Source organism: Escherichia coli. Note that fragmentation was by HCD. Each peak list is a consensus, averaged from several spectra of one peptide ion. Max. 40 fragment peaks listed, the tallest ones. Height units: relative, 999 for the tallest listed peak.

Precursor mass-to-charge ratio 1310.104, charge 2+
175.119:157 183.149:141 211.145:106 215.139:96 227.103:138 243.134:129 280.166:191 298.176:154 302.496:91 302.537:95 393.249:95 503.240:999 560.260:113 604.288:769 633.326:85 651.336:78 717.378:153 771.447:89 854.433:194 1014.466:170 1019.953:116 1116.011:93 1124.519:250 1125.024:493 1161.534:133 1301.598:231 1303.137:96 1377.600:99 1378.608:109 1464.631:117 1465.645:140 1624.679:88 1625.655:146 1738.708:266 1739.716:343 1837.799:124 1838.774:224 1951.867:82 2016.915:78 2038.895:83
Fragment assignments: y1 (175.119) | internal PL-CO (183.149) | internal PL (211.145) | a2 (215.139) | internal EP (227.103) | b2 (243.134) | internal PLS-H2O (280.166) | internal PLS (298.176) | y4 (503.240) | y5 (604.288) | b6-H2O (651.336) | y6 (717.378) | y7 (854.433) | y8 (1014.466) | y19-NH3 2+ (1116.011) | y19 2+ (1124.519) | y19 2+ iso1 (1125.024) | y9 (1161.534) | prec-NH3 2+ (1301.598) | y11 (1377.600) | y11 iso1 (1378.608) | y12 (1464.631) | y12 iso1 (1465.645) | y13 (1624.679) | y13 iso1 (1625.655) | y14 (1738.708) | y14 iso1 (1739.716) | y15 (1837.799) | y15 iso1 (1838.774)
Suggested sequence: ELEPLSLVNC[Carbamidomethyl]SSEFC[Carbamidomethyl]HITPAC[Carbamidomethyl]R
P(correct): 99%
Alternative assignments: nothing close
PTMs: carbamidomethylation on C10, carbamidomethylation on C15 and carbamidomethylation on C21 | Calculated monoisotopic mass: 2618.1927 Da | Explained intensity: 86% | Bond coverage: 14 of 21 | Protein's organism: Escherichia coli | Order not fixed by the main ion series: E1-L2, P4-L7, S12-E13, P19-C21